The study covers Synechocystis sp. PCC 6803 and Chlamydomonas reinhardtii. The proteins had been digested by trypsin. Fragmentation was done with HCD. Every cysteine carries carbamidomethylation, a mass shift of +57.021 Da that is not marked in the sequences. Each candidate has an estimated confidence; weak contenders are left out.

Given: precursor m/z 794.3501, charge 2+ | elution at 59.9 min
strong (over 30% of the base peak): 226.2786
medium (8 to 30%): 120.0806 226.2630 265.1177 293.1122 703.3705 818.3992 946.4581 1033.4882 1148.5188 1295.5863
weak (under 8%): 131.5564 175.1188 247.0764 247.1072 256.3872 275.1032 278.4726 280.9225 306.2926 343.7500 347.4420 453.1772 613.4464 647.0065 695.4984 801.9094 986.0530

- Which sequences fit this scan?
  {"EYFDSQDSAEVAAR": "99%"}

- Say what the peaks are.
  imm(F)	120.0806
y1	175.1188
a2	265.1177
b2-H2O	275.1032
b2	293.1122
y7	703.3705
y8	818.3992
y9	946.4581
y10	1033.4882
y11	1148.5188
y12	1295.5863

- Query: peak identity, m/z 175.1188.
  m/z 175.1188, ion y1, the last residue (R), charge 1+.